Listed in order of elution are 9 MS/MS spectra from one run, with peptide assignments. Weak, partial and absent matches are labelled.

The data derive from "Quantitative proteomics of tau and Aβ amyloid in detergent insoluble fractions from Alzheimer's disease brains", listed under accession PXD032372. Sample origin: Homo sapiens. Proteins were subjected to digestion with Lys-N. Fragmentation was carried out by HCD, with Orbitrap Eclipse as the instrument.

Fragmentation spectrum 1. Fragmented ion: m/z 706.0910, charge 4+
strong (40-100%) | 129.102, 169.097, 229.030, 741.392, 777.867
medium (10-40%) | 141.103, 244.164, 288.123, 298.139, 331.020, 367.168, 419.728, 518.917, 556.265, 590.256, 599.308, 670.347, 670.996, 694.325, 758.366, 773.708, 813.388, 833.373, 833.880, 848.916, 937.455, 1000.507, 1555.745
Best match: KAAE[+57.0215]AAAAPAESAAPAAGEEPSKEEGEPK [very weak] / [+57.0215]-KAAEAAAAPAESAAPAAGEEPSKEEGEPK [very weak]
Identified fragments (first sequence): 244.16: y(2); 1000.51: y(9); 777.87: y(15)(2+); 518.92: y(15)(3+); 813.39: y(16)(2+); 848.92: y(17)(2+); 694.33: y(21)(3+); 599.31: b(6); 670.35: b(7); 741.39: b(8); 419.73: b(9)(2+); 129.10: y(1)-H2O; 556.27: y(10)-H2O(2+); 141.10: int. AP-CO; 169.10: int. AP; 298.14: int. PAE

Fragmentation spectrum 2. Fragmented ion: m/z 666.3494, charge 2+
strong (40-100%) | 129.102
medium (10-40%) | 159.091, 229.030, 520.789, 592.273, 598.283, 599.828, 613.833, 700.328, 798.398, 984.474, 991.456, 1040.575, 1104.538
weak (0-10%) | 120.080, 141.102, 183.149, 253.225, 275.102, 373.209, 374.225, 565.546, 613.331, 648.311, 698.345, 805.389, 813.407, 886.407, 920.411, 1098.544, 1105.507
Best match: KVIADNVKD[+57.0215]WS [very weak] / KVIADNVK[+57.0215]DWS [very weak]
Identified fragments (first sequence): 592.27: y(4); 805.39: y(6); 920.41: y(7); 991.46: y(8); 1104.54: y(9); 1040.58: b(9); 520.79: b(9)(2+); 613.83: b(10)(2+); 159.09: imm(W)

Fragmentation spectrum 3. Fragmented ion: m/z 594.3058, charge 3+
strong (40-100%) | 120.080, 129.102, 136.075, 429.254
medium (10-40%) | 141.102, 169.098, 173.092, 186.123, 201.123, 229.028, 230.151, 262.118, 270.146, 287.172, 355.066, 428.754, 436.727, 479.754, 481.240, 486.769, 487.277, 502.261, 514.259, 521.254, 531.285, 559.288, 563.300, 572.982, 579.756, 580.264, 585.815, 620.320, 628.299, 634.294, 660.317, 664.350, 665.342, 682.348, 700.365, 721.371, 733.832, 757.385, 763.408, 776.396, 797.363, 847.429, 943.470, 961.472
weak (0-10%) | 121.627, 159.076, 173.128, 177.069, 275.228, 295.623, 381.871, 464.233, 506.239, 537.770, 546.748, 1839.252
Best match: KSTGGAPTFNVTVTK[+57.0215]TD [very weak] / KSTGGAPTFNVTVTKTD[+57.0215] [very weak]
Identified fragments (first sequence): 521.25: y(4); 620.32: y(5); 721.37: y(6); 502.26: b(6); 700.37: b(8); 847.43: b(9); 961.47: b(10); 481.24: b(10)(2+); 682.35: b(8)-H2O; 943.47: b(10)-H2O; 270.15: int. APT; 559.29: int. PTFNV; 120.08: imm(F)

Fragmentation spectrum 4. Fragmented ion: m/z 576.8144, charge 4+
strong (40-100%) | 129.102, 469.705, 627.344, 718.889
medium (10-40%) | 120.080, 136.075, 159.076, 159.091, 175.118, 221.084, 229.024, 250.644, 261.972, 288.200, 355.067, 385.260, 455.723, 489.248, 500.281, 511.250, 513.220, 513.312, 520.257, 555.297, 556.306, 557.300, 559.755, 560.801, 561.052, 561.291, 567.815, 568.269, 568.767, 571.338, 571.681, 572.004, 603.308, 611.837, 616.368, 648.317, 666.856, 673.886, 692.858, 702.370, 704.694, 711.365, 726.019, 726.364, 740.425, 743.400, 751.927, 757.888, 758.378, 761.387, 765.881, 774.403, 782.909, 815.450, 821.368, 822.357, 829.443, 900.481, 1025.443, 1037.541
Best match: KAAVE[+57.0215]ALQSQALHATSQQPLR [weak]
Identified fragments: 175.12: y(1); 288.20: y(2); 513.31: y(4); 829.44: y(7); 900.48: y(8); 1037.54: y(9); 718.89: y(13)(2+); 782.91: y(14)(2+); 702.37: y(19)(3+); 556.31: b(5); 627.34: b(6); 740.43: b(7); 555.30: b(16)(3+); 711.37: y(6)-NH3; 666.86: y(12)-NH3(2+); 774.40: y(14)-NH3(2+)

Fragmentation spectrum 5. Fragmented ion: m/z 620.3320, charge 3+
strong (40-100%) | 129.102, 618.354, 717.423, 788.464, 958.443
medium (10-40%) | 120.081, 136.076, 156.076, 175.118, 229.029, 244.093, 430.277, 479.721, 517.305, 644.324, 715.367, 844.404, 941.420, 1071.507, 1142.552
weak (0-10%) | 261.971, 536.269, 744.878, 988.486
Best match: KTVEE[+57.0215]AENIAVTSGVVR [very weak] / KTVE[+57.0215]EAENIAVTSGVVR [very weak]
Identified fragments (first sequence): 175.12: y(1); 430.28: y(4); 517.31: y(5); 618.35: y(6); 717.42: y(7); 788.46: y(8); 644.32: b(5); 715.37: b(6); 844.40: b(7); 958.44: b(8); 479.72: b(8)(2+); 536.27: b(9)(2+); 1142.55: b(10); 941.42: b(8)-NH3; 244.09: int. EN

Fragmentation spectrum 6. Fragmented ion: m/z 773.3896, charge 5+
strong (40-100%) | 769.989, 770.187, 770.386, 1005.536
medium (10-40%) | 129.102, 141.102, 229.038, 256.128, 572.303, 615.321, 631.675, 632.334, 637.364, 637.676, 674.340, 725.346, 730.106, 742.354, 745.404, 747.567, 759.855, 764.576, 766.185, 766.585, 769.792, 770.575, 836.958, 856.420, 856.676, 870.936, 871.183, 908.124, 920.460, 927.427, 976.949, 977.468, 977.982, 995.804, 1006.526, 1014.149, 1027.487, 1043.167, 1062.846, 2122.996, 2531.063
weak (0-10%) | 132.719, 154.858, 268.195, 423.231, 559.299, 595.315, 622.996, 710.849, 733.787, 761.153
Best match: unassigned

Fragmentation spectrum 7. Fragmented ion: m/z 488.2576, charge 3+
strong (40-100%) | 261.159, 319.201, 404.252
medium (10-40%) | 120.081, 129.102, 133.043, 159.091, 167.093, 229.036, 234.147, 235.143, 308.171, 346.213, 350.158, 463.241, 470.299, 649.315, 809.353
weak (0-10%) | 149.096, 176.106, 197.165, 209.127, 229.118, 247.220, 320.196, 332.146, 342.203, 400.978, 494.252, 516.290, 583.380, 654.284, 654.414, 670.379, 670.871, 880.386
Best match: KLLDIAC[+57.0215]WIHH[+57.0215] [weak] / KLLDIAC[+57.0215]WIH[+57.0215]H [very weak]
Identified fragments (first sequence): 350.16: y(2); 463.24: y(3); 649.32: y(4); 809.35: y(5); 880.39: y(6); 470.30: b(4); 583.38: b(5); 654.41: b(6); 332.15: y(2)-H2O; 319.20: b(6)-NH3(2+); 342.20: int. LLD; 133.04: imm(C(cam)); 159.09: imm(W)

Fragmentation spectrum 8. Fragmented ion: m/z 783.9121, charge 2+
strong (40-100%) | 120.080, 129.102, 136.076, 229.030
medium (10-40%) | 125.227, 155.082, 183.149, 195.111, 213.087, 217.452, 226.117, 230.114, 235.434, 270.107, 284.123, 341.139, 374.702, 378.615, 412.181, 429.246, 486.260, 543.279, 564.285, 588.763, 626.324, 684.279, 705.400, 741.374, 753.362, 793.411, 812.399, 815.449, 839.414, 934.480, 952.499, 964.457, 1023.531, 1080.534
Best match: KAPDVDVNIAGPDAAL with an M+1 precursor [strong]
Formula: C68H112N18O24
Bonds covered: 5 of 15
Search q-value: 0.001
Identified fragments: 486.26: y(5); 543.28: y(6); 626.32: b(6); 839.41: b(8); 952.50: b(9); 1023.53: b(10)

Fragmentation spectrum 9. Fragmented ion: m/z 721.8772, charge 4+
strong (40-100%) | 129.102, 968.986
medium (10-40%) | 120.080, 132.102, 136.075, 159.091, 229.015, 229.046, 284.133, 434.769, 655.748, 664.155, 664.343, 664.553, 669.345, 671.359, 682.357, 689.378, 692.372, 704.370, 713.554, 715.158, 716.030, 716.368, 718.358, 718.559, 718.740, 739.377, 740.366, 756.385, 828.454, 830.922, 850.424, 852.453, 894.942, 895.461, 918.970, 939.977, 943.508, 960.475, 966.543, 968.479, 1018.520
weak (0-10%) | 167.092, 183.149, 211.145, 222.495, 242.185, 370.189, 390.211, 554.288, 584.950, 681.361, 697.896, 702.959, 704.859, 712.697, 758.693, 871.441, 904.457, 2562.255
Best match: KGDGPVQGIIN[+0.9840]FEQKESNGPVKVWGSI [weak] / KGDGPVQGIINFEQKESN[+0.9840]GPVKVWGSI [very weak] / KGDGPVQGIINFEQ[+0.9840]KESNGPVKVWGSI [very weak]
Identified fragments (first sequence): 132.10: y(1); 960.48: y(17)(2+); 716.03: y(19)(3+); 554.29: b(6); 682.36: b(7); 739.38: b(8); 370.19: b(8)(2+); 852.45: b(9); 871.44: b(16)(2+); 692.37: y(13)-NH3(2+); 756.39: y(14)-NH3(2+); 664.34: b(7)-H2O; 120.08: imm(F); 159.09: imm(W); 716.37: y(19)(3+) iso1